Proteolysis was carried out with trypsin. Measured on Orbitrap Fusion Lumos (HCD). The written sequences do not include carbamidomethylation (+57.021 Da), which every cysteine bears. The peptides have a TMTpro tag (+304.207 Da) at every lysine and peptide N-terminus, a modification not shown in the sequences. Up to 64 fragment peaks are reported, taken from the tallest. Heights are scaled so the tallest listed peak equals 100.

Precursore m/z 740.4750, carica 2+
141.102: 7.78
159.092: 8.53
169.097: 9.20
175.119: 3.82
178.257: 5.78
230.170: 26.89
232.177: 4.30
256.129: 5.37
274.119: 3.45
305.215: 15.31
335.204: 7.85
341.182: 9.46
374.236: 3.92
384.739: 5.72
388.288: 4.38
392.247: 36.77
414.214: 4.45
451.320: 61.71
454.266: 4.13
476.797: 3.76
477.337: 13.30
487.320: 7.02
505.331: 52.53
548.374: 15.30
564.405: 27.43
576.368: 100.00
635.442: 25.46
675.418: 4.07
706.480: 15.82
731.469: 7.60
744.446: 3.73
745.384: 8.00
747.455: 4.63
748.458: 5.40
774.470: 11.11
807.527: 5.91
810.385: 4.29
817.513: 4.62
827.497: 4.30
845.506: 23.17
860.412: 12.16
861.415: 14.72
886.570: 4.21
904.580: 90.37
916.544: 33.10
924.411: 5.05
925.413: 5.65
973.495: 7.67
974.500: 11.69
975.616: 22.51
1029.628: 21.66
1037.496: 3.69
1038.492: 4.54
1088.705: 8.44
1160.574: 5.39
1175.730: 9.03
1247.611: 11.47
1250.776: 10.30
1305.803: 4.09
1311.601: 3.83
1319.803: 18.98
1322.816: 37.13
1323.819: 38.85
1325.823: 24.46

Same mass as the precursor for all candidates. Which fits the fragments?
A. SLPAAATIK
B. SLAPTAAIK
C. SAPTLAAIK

Answer: B
Ion types: b and y; matched: 10 for A, 15 for B and 10 for C.

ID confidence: almost certain, 99%
Matched peaks:
141.102: internal AP-CO
169.097: internal AP
305.215: cleaved tag
341.182: internal APTA
392.247: b(1)
451.320: y(1)
454.266: internal PTAAI
477.337: a(2)
487.320: b(2)-H2O
505.331: b(2)
548.374: a(3)
564.405: y(2)
576.368: b(3)
635.442: y(3)
706.480: y(4)
731.469: precursor-H2O(2+)
774.470: b(5)
807.527: y(5)
817.513: a(6)
827.497: b(6)-H2O
845.506: b(6)
886.570: y(6)-H2O
904.580: y(6)
916.544: b(7)
975.616: y(7)
1029.628: b(8)
1088.705: y(8)